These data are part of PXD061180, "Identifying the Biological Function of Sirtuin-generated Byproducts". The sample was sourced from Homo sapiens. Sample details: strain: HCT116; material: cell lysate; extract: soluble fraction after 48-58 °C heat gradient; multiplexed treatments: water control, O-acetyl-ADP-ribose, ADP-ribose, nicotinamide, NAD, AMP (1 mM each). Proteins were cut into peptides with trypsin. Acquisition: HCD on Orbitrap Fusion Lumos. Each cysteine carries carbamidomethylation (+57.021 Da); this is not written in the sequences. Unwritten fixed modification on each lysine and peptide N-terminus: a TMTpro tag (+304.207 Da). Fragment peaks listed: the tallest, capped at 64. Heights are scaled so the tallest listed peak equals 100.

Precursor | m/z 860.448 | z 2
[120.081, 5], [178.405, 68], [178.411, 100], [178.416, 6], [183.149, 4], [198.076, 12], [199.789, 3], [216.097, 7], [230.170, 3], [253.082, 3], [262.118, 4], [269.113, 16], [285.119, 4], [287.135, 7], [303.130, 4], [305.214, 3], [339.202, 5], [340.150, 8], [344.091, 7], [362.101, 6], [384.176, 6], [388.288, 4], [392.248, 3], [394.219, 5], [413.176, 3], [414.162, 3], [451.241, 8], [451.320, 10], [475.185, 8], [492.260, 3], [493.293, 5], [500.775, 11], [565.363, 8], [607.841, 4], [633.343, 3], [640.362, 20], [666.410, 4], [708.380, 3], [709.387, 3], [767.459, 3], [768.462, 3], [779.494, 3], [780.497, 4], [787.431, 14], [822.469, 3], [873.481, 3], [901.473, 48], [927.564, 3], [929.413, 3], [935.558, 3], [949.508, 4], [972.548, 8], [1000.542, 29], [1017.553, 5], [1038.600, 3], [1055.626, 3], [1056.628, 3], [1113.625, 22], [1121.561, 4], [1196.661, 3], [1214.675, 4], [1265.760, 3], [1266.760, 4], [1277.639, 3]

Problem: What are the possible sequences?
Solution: STFFNVLTNSQAS
Estimated confidence: firm, 99%

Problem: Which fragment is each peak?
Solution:
m/z 901.473: b5
m/z 1000.542: b6
m/z 1113.625: b7
m/z 640.362: b3
m/z 787.431: b4
m/z 972.548: a6
m/z 287.135: y3-H2O
m/z 493.293: b2
m/z 120.081: immonium F
m/z 303.130: internal TNS
m/z 1214.675: b8
m/z 285.119: internal TNS-H2O
m/z 1196.661: b8-H2O
m/z 305.214: cleaved tag
m/z 392.248: b1
m/z 873.481: a5